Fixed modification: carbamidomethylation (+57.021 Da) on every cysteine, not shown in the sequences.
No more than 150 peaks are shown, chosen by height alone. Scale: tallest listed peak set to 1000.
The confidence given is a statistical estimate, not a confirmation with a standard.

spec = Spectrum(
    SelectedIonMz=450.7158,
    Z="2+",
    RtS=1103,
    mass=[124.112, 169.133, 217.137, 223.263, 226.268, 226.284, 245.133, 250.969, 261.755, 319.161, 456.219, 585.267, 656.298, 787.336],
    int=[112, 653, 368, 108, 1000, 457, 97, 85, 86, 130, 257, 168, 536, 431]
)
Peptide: LMAEHGDK [0.99]
Modified residues: none | Molecular formula: C37H61N11O13S | Share of listed intensity explained: 44% | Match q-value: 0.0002 | Protein match: Guanylate kinase 1 (CHLRE_08g377350v5, A0A2K3DHS7) | Protein positions: 778-785 | Organism: Chlamydomonas reinhardtii | Measured neutral mass: 899.417 Da
Ion assignments:
* 217.137 = a(2)+
* 245.133 = b(2)+
* 319.161 = y(3)+
* 456.219 = y(4)+
* 585.267 = y(5)+
* 656.298 = y(6)+
* 787.336 = y(7)+

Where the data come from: Species in the dataset: Synechocystis sp. PCC 6803 and Chlamydomonas reinhardtii. Recorded for this sample: extract: co-immunoprecipitation eluate, in-gel trypsin digest. Enzyme: trypsin. Spectra were acquired by HCD fragmentation.